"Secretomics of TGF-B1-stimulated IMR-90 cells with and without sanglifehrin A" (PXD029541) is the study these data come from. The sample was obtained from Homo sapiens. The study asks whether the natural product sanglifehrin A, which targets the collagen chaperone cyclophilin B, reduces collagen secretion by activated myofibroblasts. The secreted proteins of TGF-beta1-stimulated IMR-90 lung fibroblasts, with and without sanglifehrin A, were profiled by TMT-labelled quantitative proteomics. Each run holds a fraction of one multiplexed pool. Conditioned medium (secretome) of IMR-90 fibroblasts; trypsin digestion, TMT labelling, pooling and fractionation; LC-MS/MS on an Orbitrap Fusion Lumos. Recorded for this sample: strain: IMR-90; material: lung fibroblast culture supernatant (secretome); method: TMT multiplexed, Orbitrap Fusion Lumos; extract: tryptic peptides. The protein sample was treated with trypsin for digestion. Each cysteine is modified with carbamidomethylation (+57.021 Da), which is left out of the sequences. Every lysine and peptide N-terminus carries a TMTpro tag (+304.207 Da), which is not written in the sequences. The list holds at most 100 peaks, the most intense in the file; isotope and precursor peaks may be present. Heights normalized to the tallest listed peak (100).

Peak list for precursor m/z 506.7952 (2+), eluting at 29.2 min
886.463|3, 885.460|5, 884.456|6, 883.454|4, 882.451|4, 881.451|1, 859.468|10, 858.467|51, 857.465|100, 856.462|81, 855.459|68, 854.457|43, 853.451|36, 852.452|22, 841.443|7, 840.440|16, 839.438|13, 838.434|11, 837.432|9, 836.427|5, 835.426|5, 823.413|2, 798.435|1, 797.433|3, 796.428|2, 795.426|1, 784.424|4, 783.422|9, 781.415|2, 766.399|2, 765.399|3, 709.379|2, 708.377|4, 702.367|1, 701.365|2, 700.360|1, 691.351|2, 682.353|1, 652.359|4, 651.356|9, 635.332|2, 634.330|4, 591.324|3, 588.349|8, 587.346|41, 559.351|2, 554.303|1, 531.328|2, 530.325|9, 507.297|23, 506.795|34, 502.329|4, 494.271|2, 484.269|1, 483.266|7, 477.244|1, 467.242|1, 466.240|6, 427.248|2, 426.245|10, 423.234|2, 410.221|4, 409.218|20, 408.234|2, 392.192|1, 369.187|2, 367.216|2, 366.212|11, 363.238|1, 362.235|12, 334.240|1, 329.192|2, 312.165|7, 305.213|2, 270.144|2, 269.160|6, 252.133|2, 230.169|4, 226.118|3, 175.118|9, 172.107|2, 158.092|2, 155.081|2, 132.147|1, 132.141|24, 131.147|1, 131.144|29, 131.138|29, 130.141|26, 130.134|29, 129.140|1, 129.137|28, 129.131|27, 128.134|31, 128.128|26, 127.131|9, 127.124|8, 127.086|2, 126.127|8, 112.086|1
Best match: GPAGPPGR (very high)
PTMs: only the fixed ones | Molecular formula: C38[13C]7H74N12[15N]2O12 | Calculated mass: 1011.5786 Da | Matched intensity: 47% | Precursor neutral mass: 1011.576 Da | Order not fixed by the main ion series: P6-G7
Interpreted peaks: y1 175.118; y3 329.192; y4 426.245; y5 483.266; y6 554.303; y7 651.356; b1 362.235; b3 530.325; b4 587.346; y1-NH3 158.092; y3-NH3 312.165; y4-H2O 408.234; y4-NH3 409.218; y5-NH3 466.240; y7-NH3 634.330; a1 334.240; a3 502.329; a4 559.351; precursor++ 506.795; int. PAG 226.118; int. GPP 252.133; int. PAGPPG 477.244; imm R-NH3 112.086; whole tag 305.213; reporter 126.127; reporter 127.124; reporter 127.131; reporter 128.128; reporter 128.134; reporter 129.131; reporter 129.137; reporter 129.140; reporter 130.134; reporter 130.141; reporter 131.138; reporter 131.144; reporter 131.147; reporter 132.141; reporter 132.147; b1 13C 363.238; y4-NH3 13C 410.221; y4 13C 427.248; y5-NH3 13C 467.242; y5 13C 484.269; precursor++ 13C 507.297; b3 13C 531.328; b4 13C 588.349; y7-NH3 13C 635.332; y7 13C 652.359